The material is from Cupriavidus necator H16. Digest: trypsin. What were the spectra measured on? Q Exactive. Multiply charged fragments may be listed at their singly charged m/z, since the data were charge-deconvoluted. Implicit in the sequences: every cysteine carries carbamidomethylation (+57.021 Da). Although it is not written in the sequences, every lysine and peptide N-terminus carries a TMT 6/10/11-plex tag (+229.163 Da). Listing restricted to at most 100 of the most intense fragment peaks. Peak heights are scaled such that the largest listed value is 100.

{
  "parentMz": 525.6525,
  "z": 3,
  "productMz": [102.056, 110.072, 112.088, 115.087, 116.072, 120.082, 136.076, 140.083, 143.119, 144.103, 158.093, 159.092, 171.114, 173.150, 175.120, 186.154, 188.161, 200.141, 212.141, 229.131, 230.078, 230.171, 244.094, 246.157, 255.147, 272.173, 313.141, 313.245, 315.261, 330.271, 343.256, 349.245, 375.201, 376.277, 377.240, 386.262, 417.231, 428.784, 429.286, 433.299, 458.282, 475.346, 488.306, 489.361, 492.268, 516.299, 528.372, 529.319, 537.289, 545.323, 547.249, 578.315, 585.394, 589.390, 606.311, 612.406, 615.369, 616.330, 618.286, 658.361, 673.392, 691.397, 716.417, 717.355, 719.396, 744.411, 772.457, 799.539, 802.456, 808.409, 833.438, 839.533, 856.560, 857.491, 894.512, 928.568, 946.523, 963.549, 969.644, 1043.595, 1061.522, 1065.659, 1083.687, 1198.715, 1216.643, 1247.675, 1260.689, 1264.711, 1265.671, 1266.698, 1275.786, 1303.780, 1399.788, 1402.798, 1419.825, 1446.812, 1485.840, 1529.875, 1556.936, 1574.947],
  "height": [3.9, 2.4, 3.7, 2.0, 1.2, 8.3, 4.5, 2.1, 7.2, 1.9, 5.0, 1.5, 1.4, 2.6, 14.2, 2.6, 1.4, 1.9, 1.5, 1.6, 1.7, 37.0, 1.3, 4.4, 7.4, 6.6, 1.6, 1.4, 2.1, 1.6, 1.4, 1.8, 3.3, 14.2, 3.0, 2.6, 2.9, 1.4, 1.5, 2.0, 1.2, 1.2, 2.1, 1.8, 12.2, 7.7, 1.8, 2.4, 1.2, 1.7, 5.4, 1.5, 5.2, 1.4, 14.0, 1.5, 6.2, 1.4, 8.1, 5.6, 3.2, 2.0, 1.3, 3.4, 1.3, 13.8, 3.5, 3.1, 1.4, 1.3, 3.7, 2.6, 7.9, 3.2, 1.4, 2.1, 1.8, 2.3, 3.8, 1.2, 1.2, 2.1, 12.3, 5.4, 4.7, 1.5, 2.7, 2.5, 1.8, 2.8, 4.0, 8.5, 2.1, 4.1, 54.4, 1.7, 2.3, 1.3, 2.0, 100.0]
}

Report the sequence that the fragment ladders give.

The precursor ion at m/z 525.6525 carries charge 3+, so its neutral mass is 1573.936 Da.

y series, C-terminal end first, starting from the mass of water plus a proton (19.018):
y1 175.120: +156.102 = R
y2 272.173: +97.053 = P
y(n) 799.539: +527.366 = unidentified residues
y(n) 856.560: +57.021 = G
y(n) 969.644: +113.084 = L/I
y(n) 1083.687: +114.043 = N
y(n) 1198.715: +115.028 = D
From the last y ion to the whole peptide (MH+): 376.23 = F with the terminal +229.16

b ions, from the N-terminus, starting at a proton (1.007):
b1 377.240: +376.233 = F with the terminal +229.16
b2 492.268: +115.028 = D
b3 606.311: +114.043 = N
b4 719.396: +113.085 = L/I
b(n) 833.438: +114.042 = perhaps N, or G + G
b(n) 946.523: +113.085 = L/I
b(n) 1303.780: +357.257 = K(+229.16)
(MH+ - H2O) less the final b ion: 253.15 = a mass that would fit P + R

Across the two ladders, b 833.438 to the complement of y 799.539: 57.03 = G

The peptide FDNIGGLKPR is the match, with a theoretical mass of 1573.935 Da. Caveat: nothing in these steps tells L from I.

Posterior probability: 99%
Fragment assignments:
mz,ion
175.120,y_1
272.173,y_2
799.539,y_5
856.560,y_6
428.784,y_6²⁺
969.644,y_7
1083.687,y_8
1198.715,y_9
377.240,b_1
492.268,b_2
606.311,b_3
719.396,b_4
833.438,b_6
946.523,b_7
1303.780,b_8
158.093,y_1-NH3
255.147,y_2-NH3
612.406,y_3-NH3
839.533,y_6-NH3
349.245,a_1
578.315,a_3
691.397,a_4
1275.786,a_8
1574.947,precursor
528.372,int(GLK)
585.394,int(GGLK)
112.088,imm(R-NH3)
120.082,imm(F)
230.171,tag ion
429.286,y_6²⁺+i